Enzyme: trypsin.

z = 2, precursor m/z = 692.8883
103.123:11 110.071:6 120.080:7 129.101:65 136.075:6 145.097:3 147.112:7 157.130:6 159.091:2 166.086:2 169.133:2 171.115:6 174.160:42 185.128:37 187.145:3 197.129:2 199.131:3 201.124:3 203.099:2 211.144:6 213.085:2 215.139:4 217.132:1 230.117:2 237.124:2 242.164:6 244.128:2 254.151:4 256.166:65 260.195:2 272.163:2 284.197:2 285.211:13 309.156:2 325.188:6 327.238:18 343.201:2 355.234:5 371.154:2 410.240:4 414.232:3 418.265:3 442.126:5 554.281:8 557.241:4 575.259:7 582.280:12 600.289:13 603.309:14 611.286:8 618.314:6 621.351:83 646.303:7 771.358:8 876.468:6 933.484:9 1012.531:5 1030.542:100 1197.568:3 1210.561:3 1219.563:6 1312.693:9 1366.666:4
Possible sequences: {"LAAVPGSELESALK": 0.99}
Modified residues: none
Mass error: +0.8 ppm
Bonds covered: 8 of 13
Observed mass: 1383.762 Da
Labelled peaks:
* 1030.542 = y10
* 129.101 = y1-H2O
* 256.166 = b3
* 185.128 = b2
* 327.238 = a4
* 933.484 = y9
* 147.112 = y1
* 876.468 = y8
* 325.188 = int AVPG
* 355.234 = b4
* 1012.531 = y10-H2O
* 254.151 = int VPG
* 418.265 = y4
* 371.154 = int PGSE
* 260.195 = y2